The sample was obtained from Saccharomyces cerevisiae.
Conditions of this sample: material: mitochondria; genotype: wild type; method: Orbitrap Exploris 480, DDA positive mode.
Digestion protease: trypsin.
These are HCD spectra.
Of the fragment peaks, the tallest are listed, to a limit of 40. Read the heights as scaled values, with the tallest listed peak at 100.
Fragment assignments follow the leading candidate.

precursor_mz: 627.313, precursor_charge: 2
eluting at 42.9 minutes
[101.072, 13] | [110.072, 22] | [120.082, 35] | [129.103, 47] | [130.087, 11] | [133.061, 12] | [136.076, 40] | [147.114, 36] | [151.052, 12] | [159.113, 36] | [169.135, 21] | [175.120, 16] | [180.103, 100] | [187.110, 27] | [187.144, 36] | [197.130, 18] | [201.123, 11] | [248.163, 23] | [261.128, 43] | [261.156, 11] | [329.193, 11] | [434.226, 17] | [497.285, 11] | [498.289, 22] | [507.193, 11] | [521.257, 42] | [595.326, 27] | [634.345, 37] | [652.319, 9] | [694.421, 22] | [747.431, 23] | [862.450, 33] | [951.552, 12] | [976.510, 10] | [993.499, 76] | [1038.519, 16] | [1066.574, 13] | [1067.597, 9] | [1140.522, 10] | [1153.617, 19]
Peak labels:
| m/z | ion |
|---|---|
| 147.114 | y(1) |
| 248.163 | y(2) |
| 434.226 | y(4) |
| 521.257 | y(5) |
| 634.345 | y(6) |
| 747.431 | y(7) |
| 862.450 | y(8) |
| 993.499 | y(9) |
| 1140.522 | y(10) |
| 261.128 | b(2) |
| 507.193 | b(4) |
| 129.103 | y(1)-H2O |
| 130.087 | y(1)-NH3 |
| 197.130 | b(2)-CH4SO |
Call: LM[Oxidation]MDIISGETK
Confidence in the match: 0.99
PTMs: oxidation on M2
Formula: C52H92N12O19S2
Theoretical neutral mass: 1252.6043 Da
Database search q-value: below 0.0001
Species: Saccharomyces cerevisiae